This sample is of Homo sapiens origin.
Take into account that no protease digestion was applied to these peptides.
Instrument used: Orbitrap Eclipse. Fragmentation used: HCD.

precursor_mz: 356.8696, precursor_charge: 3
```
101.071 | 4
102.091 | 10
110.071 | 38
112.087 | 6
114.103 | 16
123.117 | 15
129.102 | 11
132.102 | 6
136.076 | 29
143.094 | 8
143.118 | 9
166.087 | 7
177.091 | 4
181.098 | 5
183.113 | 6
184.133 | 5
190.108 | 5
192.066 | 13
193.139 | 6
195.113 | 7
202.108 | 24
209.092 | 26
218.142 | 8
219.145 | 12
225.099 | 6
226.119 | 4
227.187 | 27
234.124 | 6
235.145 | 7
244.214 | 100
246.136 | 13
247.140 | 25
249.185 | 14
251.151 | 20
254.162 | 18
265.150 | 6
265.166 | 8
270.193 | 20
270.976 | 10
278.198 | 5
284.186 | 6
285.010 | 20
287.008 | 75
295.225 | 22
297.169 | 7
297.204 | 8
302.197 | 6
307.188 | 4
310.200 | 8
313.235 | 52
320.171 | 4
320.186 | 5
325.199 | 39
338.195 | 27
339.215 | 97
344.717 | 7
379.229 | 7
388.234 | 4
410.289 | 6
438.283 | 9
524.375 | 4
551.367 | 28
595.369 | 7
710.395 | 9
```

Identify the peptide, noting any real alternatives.
1) RPALLHSQF | very high, 99%

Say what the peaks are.
101.071 → imm Q
110.071 → imm H
112.087 → imm R-NH3
166.087 → y1
254.162 → b2
297.204 → a3
307.188 → b3-H2O
325.199 → b3
344.717 → b6++
379.229 → b7-H2O++
388.234 → b7++
410.289 → a4
438.283 → b4
551.367 → b5

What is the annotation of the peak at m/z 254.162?
That peak, m/z 254.162, is b2: the first 2 residues (RP), charge 1+.

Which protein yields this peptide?
NF-kappa-B inhibitor zeta (NFKBIZ, Q9BYH8), residues 179 to 187.

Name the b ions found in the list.
b2, b3, b4, b5, b6 and b7.

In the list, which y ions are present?
y1.